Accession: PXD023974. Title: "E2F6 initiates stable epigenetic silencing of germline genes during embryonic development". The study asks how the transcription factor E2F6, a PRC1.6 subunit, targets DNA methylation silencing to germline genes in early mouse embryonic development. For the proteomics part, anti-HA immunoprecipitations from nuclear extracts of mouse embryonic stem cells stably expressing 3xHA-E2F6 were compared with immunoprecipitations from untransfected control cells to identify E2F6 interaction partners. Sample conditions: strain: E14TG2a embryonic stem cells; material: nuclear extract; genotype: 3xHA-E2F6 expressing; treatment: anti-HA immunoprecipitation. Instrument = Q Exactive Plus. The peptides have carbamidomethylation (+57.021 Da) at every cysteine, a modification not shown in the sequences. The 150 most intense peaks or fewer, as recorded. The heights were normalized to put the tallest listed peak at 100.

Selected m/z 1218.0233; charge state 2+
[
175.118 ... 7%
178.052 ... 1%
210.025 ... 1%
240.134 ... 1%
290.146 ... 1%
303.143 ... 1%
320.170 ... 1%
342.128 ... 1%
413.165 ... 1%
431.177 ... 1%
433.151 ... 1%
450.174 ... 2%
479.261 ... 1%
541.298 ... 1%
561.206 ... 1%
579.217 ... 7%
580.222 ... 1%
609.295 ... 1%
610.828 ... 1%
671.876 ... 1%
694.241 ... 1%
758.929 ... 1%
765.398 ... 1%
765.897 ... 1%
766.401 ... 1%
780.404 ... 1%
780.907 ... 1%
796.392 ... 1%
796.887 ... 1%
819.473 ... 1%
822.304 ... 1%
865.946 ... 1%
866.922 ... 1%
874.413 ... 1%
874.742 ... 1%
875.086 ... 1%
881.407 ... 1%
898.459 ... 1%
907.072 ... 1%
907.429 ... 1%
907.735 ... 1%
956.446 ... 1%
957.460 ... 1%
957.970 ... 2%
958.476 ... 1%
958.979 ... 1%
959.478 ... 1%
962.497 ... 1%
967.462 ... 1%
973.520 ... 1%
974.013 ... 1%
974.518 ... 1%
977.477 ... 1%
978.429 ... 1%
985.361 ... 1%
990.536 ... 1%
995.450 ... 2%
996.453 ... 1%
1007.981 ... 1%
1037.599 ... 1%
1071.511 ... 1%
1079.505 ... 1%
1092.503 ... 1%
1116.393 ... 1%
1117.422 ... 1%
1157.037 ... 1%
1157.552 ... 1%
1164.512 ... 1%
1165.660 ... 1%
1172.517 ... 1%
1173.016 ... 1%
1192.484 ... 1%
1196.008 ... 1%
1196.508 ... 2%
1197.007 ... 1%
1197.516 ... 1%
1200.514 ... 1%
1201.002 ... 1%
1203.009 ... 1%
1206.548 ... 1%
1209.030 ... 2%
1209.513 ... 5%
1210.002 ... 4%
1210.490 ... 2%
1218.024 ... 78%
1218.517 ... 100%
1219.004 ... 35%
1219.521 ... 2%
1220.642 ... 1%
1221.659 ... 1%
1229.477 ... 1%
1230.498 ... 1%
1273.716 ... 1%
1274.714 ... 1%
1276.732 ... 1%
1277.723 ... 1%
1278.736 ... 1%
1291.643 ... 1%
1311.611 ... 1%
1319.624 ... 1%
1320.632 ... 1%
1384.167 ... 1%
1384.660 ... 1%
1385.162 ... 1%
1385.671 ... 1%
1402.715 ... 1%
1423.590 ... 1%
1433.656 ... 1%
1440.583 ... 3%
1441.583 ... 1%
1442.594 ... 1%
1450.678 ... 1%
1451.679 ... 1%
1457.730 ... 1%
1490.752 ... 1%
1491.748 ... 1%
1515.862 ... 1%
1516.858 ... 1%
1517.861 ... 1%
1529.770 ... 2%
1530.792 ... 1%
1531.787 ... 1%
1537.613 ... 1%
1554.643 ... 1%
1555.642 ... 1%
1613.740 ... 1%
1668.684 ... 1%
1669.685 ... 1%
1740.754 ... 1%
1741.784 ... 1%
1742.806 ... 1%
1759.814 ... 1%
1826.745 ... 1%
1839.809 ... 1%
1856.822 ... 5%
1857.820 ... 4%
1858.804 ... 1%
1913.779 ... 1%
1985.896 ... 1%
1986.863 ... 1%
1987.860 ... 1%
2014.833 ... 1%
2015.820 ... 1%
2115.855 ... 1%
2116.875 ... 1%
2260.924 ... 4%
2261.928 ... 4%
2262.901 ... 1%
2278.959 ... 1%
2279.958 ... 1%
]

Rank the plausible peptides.
YRTTSSANNPNLMYQDECDR
Conf.: 0.99

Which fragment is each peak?
- 175.118: y1
- 290.146: y2
- 450.174: y3
- 579.217: y4
- 694.241: y5
- 822.304: y6
- 985.361: y7
- 1116.393: y8
- 1229.477: y9
- 1440.583: y11
- 1554.643: y12
- 1668.684: y13
- 1826.745: y15
- 1913.779: y16
- 2014.833: y17
- 2115.855: y18
- 320.170: b2
- 609.295: b5
- 881.407: b8
- 995.450: b9
- 1092.503: b10
- 1206.548: b11
- 1319.624: b12
- 1450.678: b13
- 1613.740: b14
- 1741.784: b15
- 1856.822: b16
- 1985.896: b17
- 2260.924: b19
- 433.151: y3-NH3
- 561.206: y4-H2O
- 1423.590: y11-NH3
- 1537.613: y12-NH3
- 303.143: b2-NH3
- 978.429: b9-NH3
- 1433.656: b13-NH3
- 1839.809: b16-NH3
- 967.462: a9
- 1291.643: a12
- 1209.030: prec-H2O^2+
- 1209.513: prec-NH3^2+
- 1218.024: prec^2+
- 580.222: y4 isotope
- 996.453: b9 isotope
- 1210.002: prec-NH3^2+ isotope
- 1210.490: prec-NH3^2+ 2nd isotope
- 1218.517: prec^2+ isotope
- 1219.004: prec^2+ 2nd isotope
- 1219.521: prec^2+ 3rd isotope
- 1230.498: y9 isotope
- 1320.632: b12 isotope
- 1441.583: y11 isotope
- 1442.594: y11 2nd isotope
- 1451.679: b13 isotope
- 1555.642: y12 isotope
- 1669.685: y13 isotope
- 1742.806: b15 isotope
- 1857.820: b16 isotope
- 1858.804: b16 2nd isotope
- 2015.820: y17 isotope
- 2116.875: y18 isotope
- 2261.928: b19 isotope
- 2262.901: b19 2nd isotope

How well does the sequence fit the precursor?
Error +1.8 ppm vs. calculated m/z 1218.0212.

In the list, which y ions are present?
y1, y2, y3, y4, y5, y6, y7, y8, y9, y11, y12, y13, y15, y16, y17 and y18.